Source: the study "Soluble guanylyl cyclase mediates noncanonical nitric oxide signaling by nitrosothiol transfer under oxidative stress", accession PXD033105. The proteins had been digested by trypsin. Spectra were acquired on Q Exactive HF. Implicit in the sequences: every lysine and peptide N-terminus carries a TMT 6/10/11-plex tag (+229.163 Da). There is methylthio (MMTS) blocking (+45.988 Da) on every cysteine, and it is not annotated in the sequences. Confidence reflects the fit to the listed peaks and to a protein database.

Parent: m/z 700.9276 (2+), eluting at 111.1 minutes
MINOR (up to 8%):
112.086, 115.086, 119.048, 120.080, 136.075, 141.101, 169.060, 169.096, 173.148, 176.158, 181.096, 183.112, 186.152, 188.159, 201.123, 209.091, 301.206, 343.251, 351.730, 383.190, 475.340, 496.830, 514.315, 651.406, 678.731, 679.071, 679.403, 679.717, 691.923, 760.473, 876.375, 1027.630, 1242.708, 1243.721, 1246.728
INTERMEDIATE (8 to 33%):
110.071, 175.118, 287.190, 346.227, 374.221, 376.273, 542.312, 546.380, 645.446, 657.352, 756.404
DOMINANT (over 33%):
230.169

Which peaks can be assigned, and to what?
376.27 [y1], 475.34 [y2], 546.38 [y3], 645.45 [y4], 760.47 [y5], 1027.63 [y8], 514.32 [y8^2], 287.19 [b1], 374.22 [b2], 542.31 [b4], 756.40 [b6], 346.23 [a2], 691.92 [precursor-H2O^2], 383.19 [int(PAVD)], 230.17 [tag ion]

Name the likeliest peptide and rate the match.
GSPAVDVAVK
Estimated probability: 99%

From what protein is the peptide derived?
Transthyretin (Ttr, P07309, Mus musculus), residues 42 to 51 (shared; other genes: 1).

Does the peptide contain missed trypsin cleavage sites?
No site was missed.

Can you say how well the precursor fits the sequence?
Error in ppm: -2.4 (calculated m/z 700.9293).

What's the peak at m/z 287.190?
The annotation at m/z 287.190 is b1, which stands for the first residue (G), charge 1+.